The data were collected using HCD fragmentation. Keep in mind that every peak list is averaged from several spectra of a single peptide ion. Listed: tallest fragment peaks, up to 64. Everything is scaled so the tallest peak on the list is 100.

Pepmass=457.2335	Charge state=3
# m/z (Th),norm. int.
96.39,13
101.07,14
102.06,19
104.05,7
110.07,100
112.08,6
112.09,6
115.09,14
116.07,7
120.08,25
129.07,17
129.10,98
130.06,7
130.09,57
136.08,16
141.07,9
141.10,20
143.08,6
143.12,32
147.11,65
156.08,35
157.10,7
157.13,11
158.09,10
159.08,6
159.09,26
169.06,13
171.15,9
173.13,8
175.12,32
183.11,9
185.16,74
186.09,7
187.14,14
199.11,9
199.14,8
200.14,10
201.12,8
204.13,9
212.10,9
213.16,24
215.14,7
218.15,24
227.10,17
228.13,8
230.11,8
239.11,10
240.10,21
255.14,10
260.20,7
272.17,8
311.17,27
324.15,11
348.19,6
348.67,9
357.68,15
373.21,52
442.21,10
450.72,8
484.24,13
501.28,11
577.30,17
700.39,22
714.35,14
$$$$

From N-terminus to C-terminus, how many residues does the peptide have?
It has 13 residues.

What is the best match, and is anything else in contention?
EGGIIWHTQGSGK - 0.99

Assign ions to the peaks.
101.07 immonium Q; 102.06 a1; 110.07 immonium H; 129.10 y1-H2O; 130.09 y1-NH3; 147.11 y1; 159.08 a2; 159.09 immonium W; 169.06 b2-H2O; 204.13 y2; 228.13 internal GGI; 230.11 y5-NH3(2+); 348.19 y4; 348.67 y7-H2O(2+); 357.68 y7(2+); 442.21 y8-NH3(2+); 450.72 y8(2+); 577.30 y6; 714.35 y7

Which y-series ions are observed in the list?
y1, y2, y4, y6, y7 and y8.